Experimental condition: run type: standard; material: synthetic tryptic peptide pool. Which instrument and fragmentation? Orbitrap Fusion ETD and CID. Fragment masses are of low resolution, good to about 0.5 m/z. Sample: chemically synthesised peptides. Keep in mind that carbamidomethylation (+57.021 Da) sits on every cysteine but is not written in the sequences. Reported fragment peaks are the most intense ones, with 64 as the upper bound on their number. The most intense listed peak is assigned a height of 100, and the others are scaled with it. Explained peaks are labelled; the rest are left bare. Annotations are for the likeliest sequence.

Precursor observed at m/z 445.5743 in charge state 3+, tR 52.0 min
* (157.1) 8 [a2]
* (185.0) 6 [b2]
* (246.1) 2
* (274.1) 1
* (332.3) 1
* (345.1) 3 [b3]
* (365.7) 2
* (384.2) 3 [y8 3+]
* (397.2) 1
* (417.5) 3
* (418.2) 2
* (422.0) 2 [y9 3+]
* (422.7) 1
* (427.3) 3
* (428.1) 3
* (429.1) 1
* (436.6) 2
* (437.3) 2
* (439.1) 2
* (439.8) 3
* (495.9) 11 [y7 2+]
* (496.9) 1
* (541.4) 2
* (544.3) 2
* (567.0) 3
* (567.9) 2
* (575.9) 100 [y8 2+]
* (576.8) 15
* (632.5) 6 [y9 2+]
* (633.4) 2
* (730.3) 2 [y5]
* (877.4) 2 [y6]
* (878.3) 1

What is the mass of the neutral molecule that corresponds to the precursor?
The m/z less the proton mass (1.00728), all multiplied by 3, is 1333.701 Da.

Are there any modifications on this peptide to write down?
None to report.

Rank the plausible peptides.
ALCIFWFHLK (confidence 99%)

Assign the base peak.
Peak at m/z 575.9, assigned y8 2+: the last 8 residues (CIFWFHLK), charge 2+.

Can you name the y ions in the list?
y5, y6, y7, y8 and y9.

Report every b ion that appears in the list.
b2 and b3.